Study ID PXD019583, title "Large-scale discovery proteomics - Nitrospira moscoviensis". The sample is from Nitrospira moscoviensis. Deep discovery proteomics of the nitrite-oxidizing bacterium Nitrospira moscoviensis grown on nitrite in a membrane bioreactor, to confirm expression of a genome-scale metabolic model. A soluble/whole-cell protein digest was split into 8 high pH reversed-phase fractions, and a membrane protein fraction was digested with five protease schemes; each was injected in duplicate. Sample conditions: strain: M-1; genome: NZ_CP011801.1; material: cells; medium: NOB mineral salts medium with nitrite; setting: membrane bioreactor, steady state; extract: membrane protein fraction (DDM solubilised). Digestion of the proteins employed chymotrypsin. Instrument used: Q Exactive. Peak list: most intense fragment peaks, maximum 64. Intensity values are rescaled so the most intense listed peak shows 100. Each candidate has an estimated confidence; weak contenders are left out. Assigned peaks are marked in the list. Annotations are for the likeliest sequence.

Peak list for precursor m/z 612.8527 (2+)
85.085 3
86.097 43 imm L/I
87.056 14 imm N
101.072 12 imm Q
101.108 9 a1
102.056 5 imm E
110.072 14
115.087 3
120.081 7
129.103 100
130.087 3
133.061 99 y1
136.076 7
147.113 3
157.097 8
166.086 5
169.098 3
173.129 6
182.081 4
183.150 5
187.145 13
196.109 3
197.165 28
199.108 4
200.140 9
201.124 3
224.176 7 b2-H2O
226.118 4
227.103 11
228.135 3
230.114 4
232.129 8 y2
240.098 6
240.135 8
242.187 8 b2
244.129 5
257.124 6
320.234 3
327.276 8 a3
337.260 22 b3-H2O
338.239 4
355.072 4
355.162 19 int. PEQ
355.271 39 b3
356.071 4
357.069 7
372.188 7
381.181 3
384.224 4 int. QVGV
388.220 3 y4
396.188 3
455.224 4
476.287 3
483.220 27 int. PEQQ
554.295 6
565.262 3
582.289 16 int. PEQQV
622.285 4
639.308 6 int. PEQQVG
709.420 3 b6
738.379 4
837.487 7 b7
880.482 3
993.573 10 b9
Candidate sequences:
  KLIPEQQVGVN - 99%
Elemental formula: C54H93N15O17
Theoretical neutral mass: 1223.6874 Da
Mass error: +2.8 ppm
Explained intensity: 52%
Cleavages seen: 6 of 10
Protein: Chaperonin GroEL (groEL, A0A0K2G9S5)
Position in protein: 429-439
Species: Nitrospira moscoviensis
Observed mass: 1223.691 Da
Residues whose order the peaks leave open: K1-L2, P4-Q6, V8-G9